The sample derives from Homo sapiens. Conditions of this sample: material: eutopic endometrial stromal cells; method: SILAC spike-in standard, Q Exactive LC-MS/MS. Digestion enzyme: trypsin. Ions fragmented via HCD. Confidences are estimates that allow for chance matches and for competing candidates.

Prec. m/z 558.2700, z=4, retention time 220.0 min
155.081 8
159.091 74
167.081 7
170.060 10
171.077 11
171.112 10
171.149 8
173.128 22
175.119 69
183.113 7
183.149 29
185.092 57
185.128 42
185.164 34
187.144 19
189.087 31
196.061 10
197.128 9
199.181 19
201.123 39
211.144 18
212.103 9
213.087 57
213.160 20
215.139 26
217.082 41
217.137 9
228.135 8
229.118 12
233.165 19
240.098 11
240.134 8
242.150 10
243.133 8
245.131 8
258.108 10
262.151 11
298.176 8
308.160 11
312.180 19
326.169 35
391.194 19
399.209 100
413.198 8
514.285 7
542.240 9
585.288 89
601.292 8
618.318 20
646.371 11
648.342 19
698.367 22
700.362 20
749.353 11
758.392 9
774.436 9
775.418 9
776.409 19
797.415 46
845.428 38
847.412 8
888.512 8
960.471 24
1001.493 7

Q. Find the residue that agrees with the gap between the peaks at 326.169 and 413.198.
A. Gap: 87.029 | Match: serine (S) | Residue mass: 87.032

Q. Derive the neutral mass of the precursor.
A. 2229.051 Da, calculated as (m/z − 1.00728) × 4.

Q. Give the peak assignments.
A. 175.119 = y1 +R, 312.180 = y2 +H, 399.209 = y3 +S, 585.288 = y4 +W, 698.367 = y5 +L, 845.428 = y6 +F, 960.471 = y7 +D, 213.087 = b2 +DP, 326.169 = b3 +L, 413.198 = b4 +S, 542.240 = b5 +E, 308.160 = b3-H2O, 185.092 = a2, 298.176 = a3, 173.128 = int(LS-CO), 183.113 = int(LS-H2O), 183.149 = int(PL-CO), 187.144 = int(IT-CO), 189.087 = int(SE-CO), 197.128 = int(IT-H2O), 201.123 = int(LS), 211.144 = int(PL), 215.139 = int(IT), 217.082 = int(SE), 240.098 = int(EQ-H2O), 243.133 = int(EI), 258.108 = int(EQ), 391.194 = int(KDF), 159.091 = imm. W

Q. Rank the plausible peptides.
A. DPLSEITEQEKDFLWSHR - good

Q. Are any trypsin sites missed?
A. 1, located after K11.